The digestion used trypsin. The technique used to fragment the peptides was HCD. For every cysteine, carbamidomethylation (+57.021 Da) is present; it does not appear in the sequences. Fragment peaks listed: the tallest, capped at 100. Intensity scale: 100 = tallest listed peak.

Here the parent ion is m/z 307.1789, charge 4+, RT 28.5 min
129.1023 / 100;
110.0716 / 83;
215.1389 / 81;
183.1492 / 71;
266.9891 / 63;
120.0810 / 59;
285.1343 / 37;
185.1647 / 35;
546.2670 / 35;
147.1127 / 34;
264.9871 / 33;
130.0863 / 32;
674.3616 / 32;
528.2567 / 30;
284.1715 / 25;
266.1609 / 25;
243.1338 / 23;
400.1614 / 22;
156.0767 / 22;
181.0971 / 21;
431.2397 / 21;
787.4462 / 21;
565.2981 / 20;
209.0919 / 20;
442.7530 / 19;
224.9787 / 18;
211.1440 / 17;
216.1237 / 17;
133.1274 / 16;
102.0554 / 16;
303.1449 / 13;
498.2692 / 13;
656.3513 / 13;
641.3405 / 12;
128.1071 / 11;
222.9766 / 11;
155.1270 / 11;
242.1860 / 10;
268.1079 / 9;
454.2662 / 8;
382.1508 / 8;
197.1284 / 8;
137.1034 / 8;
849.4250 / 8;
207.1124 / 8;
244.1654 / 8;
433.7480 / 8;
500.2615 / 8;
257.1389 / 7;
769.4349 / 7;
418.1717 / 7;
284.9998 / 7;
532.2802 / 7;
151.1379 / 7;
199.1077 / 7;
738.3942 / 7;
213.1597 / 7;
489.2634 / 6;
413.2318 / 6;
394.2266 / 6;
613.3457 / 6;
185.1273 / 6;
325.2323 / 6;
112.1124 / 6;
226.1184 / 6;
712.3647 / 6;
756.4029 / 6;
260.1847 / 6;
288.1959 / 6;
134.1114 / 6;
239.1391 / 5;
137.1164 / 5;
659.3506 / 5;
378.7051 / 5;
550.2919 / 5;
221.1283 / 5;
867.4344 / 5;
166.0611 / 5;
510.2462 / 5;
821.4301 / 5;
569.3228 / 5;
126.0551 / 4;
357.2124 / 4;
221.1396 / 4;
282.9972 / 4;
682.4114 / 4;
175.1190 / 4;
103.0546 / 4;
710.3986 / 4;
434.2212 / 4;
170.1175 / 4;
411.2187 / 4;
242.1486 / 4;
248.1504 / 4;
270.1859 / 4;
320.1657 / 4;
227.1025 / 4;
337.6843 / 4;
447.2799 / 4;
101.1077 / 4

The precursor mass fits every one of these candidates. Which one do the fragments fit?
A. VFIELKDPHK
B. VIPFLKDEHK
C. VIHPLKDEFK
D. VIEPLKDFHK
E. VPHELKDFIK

Choice D (VIEPLKDFHK). The counts of b and y ions that match are 4 for A, 5 for B, 3 for C, 11 for D and 2 for E.

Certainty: firm
Peak assignments:
129.1023 y1-18
110.0716 immonium H
120.0810 immonium F
185.1647 a2
546.2670 y4
147.1127 y1
130.0863 y1-17
674.3616 y5
528.2567 y4-18
284.1715 y2
266.1609 y2-18
400.1614 internal-DFH
431.2397 y3
787.4462 y6
442.7530 y7(2+)
216.1237 y3(2+)
102.0554 immonium E
498.2692 y8-18(2+)
656.3513 y5-18
454.2662 internal-PLKD
433.7480 y7-18(2+)
769.4349 y6-18
738.3942 internal-PLKDFH
213.1597 b2
413.2318 y3-18
394.2266 y6(2+)
613.3457 parent(2+)
357.2124 internal-LKD
337.6843 y5(2+)
101.1077 immonium K